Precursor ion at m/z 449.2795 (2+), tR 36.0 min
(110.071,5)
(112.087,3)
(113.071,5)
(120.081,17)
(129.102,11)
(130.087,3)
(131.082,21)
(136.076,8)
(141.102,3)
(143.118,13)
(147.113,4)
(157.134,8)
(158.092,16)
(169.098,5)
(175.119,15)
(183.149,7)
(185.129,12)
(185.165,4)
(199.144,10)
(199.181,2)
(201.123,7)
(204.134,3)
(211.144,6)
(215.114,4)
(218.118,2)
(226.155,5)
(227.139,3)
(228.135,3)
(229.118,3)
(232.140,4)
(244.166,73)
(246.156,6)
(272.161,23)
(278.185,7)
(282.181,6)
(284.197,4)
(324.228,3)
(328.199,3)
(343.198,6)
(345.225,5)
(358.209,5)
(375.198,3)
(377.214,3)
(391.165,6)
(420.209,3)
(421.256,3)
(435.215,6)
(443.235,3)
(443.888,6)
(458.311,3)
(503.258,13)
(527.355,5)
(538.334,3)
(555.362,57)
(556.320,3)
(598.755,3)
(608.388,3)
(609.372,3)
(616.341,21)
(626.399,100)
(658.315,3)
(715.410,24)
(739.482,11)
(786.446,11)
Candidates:
1) (+57.02)-TIAPIIGR, 80%
Neutral mass: 896.544 Da
Annotated peaks:
(110.071,5) [none]
(112.087,3) [immonium R-NH3]
(113.071,5) [none]
(120.081,17) [none]
(129.102,11) [none]
(130.087,3) [none]
(131.082,21) [a1]
(136.076,8) [none]
(141.102,3) [AP-CO internal]
(143.118,13) [none]
(147.113,4) [none]
(157.134,8) [IA-CO internal]
(158.092,16) [y1-NH3]
(169.098,5) [AP internal]
(175.119,15) [y1]
(183.149,7) [PI-CO internal]
(185.129,12) [IA internal]
(185.165,4) [none]
(199.144,10) [none]
(199.181,2) [none]
(201.123,7) [none]
(204.134,3) [none]
(211.144,6) [PI internal]
(215.114,4) [y2-NH3]
(218.118,2) [none]
(226.155,5) [none]
(227.139,3) [none]
(228.135,3) [none]
(229.118,3) [none]
(232.140,4) [y2]
(244.166,73) [a2]
(246.156,6) [none]
(272.161,23) [b2]
(278.185,7) [y5²⁺]
(282.181,6) [IAP internal]
(284.197,4) [IIG internal]
(324.228,3) [PII internal]
(328.199,3) [y3-NH3]
(343.198,6) [b3]
(345.225,5) [y3]
(358.209,5) [none]
(375.198,3) [none]
(377.214,3) [none]
(391.165,6) [none]
(420.209,3) [none]
(421.256,3) [none]
(435.215,6) [none]
(443.235,3) [none]
(443.888,6) [none]
(458.311,3) [y4]
(503.258,13) [none]
(527.355,5) [none]
(538.334,3) [y5-NH3]
(555.362,57) [y5]
(556.320,3) [none]
(598.755,3) [none]
(608.388,3) [none]
(609.372,3) [y6-NH3]
(616.341,21) [none]
(626.399,100) [y6]
(658.315,3) [none]
(715.410,24) [none]
(739.482,11) [y7]
(786.446,11) [none]

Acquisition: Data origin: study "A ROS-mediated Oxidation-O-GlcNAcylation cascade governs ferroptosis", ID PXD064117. Sample origin: Homo sapiens. Protease: trypsin. The instrument in this experiment was Orbitrap Fusion Lumos; ions were fragmented by HCD.